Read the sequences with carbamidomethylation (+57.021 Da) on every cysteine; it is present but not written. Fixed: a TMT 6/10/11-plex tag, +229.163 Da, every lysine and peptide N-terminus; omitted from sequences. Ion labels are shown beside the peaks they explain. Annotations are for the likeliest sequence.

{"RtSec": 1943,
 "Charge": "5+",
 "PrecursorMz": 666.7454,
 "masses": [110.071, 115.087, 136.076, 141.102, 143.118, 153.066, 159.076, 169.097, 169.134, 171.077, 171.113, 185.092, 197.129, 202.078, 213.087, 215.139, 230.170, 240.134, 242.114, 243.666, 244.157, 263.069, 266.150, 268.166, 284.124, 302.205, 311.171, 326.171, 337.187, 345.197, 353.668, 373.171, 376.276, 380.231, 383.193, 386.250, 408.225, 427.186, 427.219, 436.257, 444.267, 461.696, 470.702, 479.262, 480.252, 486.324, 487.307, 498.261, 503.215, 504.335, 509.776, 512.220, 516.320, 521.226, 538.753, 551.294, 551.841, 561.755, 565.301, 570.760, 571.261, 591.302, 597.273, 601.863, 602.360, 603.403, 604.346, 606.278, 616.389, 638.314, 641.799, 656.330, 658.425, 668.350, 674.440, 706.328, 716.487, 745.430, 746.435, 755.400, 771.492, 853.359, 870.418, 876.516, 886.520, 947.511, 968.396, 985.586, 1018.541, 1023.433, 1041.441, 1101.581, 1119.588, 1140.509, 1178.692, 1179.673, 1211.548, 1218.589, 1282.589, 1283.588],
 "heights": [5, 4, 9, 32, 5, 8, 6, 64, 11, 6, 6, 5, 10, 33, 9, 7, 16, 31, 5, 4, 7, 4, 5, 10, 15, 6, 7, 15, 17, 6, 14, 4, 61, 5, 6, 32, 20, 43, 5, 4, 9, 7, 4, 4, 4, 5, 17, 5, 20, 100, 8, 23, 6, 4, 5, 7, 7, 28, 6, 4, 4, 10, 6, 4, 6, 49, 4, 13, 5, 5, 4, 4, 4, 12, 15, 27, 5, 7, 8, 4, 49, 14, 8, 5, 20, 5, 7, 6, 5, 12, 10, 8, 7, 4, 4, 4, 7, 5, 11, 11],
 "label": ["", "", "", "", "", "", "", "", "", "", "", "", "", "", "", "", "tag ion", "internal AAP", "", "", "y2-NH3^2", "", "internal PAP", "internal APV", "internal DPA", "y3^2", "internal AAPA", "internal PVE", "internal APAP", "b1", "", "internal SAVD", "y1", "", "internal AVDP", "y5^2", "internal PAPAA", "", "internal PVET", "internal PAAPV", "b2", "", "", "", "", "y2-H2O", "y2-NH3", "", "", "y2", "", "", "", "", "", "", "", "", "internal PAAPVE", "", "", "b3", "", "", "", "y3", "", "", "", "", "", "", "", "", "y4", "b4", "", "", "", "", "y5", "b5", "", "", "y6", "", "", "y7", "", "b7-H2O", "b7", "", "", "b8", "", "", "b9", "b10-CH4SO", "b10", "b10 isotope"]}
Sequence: DVM(ox)DM(ox)STVAAPAPAAPVETASAVDPAVQK
How sure: high, 99%
Molecular formula: C137[13C]8H239N33[15N]2O49S2
Error: -0.9 ppm
Intensity explained: 53%
Bond coverage: 16 of 28
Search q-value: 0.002
Source protein: BON domain-containing protein (EU348_04810, A0A411DJK4)
Location: 80-108
Residues whose order the peaks leave open: S6-T7, P11-A22

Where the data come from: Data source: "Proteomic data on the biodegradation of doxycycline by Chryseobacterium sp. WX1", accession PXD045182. The material is from Chryseobacterium sp. P567. Sample details: strain: WX1; material: cells; time: 24 h; medium: doxycycline degradation medium. Digestion protease: trypsin. Acquisition: HCD on Orbitrap Exploris 480.